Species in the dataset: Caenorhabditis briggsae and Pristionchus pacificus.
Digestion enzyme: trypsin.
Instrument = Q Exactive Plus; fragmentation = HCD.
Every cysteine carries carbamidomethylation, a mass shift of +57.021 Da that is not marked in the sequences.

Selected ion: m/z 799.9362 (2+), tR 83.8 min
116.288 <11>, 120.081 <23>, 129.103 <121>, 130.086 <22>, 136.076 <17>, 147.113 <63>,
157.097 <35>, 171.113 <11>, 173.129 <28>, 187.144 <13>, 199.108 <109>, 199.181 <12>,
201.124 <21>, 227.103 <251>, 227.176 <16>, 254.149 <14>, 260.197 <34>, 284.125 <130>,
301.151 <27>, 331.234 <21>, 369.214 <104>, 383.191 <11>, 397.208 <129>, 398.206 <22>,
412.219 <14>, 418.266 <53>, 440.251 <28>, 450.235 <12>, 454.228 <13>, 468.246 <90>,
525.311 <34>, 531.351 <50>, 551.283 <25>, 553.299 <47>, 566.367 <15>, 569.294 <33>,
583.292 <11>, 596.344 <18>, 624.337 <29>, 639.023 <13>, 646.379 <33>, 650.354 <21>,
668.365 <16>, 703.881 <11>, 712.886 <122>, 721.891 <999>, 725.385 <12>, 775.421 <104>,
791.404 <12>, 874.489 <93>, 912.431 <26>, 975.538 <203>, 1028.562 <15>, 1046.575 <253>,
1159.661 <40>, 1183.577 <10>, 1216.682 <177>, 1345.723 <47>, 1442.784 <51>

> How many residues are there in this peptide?
Residue count: 16.

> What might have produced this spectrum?
GVPEGLATVEDISAIK (firm, 99%)

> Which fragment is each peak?
a2 = 129.103, y1-NH3 = 130.086, y1 = 147.113, b2 = 157.097, internal-GL = 171.113, internal-TV-CO = 173.129, internal-PE-CO = 199.108, internal-TV = 201.124, internal-PE = 227.103, b3 = 254.149, y2 = 260.197, internal-PEG = 284.125, y3 = 331.234, b4 = 383.191, internal-PEGL = 397.208, y4 = 418.266, internal-PEGLA = 468.246, y5 = 531.351, b6 = 553.299, internal-PEGLAT = 569.294, a7 = 596.344, b7 = 624.337, y6 = 646.379, y14-H2O 2+ = 712.886, y14 2+ = 721.891, b8 = 725.385, y7 = 775.421, y8 = 874.489, y9 = 975.538, y10-H2O = 1028.562, y10 = 1046.575, y11 = 1159.661, y12 = 1216.682, y13 = 1345.723, y14 = 1442.784

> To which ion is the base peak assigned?
The peak at m/z 721.891 is the ion y14 2+, which here means the last 14 residues (PEGLATVEDISAIK), charge 2+.

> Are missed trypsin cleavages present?
No.